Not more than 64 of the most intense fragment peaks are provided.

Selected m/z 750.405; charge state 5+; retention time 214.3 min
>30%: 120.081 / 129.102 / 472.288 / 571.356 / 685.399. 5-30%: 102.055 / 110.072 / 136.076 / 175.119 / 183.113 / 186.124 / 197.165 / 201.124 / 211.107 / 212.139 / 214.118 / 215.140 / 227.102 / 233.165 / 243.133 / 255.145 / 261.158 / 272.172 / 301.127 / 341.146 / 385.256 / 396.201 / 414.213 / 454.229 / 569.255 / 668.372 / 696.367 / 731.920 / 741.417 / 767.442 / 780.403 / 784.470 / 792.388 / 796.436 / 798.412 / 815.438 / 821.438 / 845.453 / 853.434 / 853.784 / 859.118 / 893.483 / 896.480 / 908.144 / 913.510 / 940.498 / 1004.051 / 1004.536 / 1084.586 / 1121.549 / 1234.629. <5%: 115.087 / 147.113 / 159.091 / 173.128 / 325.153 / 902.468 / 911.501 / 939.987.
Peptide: KIEEQLTLEKLHEWTKPENLDFIEVNVSLPR 0.99
PTMs: none; Elemental formula: C170H271N43O52; Share of listed intensity explained: 73%; Source protein: Leukocyte elastase inhibitor (SERPINB1, P30740); Residues: 245-275; Taxon: Homo sapiens; Precursor neutral mass: 3746.989 Da
Explained peaks: imm. E = 102.055, imm. H = 110.072, imm. F = 120.081, imm. W = 159.091, int(SL-28) = 173.128, y1 = 175.119, int(SL-18) = 183.113, int(VN-28) = 186.124, int(SL) = 201.124, int(VN) = 214.118, int(LT) = 215.140, int(PE) = 227.102, int(FI-28) = 233.165, int(IE) = 243.133, y2-17 = 255.145, int(FI) = 261.158, y2 = 272.172, int(PEN) = 341.146, y3 = 385.256, int(PENL) = 454.229, y4 = 472.288, int(PENLD) = 569.255, y5 = 571.356, y6-17 = 668.372, y6 = 685.399, b12^2 = 731.920, b6 = 741.417, y7-17 = 767.442, y7 = 784.470, b13^2 = 796.436, b21^3 = 859.118, y8-17 = 896.480, b22^3 = 908.144, y8 = 913.510, b16^2 = 1004.051, b9 = 1084.586

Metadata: Species: Homo sapiens. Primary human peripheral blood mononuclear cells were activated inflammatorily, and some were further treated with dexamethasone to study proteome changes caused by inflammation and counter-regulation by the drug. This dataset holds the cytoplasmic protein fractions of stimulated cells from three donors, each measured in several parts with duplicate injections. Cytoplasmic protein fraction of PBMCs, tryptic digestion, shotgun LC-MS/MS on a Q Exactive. Conditions of this sample: material: peripheral blood mononuclear cells; treatment: inflammatory stimulation; extract: cytoplasmic protein fraction; method: Q Exactive, shotgun LC-MS/MS. The protease used was trypsin. The fragmentation method was HCD.